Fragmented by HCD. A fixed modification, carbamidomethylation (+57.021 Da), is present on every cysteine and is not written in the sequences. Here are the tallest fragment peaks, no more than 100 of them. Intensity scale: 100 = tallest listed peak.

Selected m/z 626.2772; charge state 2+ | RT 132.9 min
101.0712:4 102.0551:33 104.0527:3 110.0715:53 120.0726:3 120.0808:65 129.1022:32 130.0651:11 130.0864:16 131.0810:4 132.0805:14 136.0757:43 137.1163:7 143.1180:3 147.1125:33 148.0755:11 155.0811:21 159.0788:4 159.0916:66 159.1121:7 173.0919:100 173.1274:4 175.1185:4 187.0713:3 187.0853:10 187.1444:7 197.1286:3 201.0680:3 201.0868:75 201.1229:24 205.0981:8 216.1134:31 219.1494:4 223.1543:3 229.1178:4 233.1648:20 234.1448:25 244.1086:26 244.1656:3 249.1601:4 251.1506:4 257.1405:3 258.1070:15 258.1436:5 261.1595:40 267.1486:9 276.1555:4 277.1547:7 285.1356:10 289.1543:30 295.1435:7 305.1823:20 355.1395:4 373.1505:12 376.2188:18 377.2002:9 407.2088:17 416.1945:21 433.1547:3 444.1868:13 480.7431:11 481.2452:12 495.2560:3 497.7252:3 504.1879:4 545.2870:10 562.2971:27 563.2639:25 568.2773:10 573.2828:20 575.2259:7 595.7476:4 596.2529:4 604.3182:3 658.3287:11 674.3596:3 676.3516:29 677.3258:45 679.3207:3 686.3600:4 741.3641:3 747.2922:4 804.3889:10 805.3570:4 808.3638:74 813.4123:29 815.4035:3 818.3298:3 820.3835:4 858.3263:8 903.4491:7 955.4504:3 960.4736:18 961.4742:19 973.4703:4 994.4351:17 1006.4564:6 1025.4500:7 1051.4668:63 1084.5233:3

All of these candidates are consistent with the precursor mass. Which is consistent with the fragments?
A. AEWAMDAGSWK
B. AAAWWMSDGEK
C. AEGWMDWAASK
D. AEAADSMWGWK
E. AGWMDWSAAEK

C (AEGWMDWAASK).

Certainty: 0.99
Annotation:
Imm-E: 102.0551
Imm-M: 104.0527
y1-18: 129.1022
y1-17: 130.0864
y1: 147.1125
Imm-W: 159.0916
a2: 173.0919
b2: 201.0868
y2: 234.1448
b3: 258.1070
y3: 305.1823
int. EGW-18: 355.1395
int. EGW: 373.1505
y4: 376.2188
a4: 416.1945
int. WMD: 433.1547
b4: 444.1868
y8^2: 497.7252
int. EGWM: 504.1879
y5: 562.2971
b5: 575.2259
y6: 677.3258
y7: 808.3638
b7-18: 858.3263
y8: 994.4351
y9: 1051.4668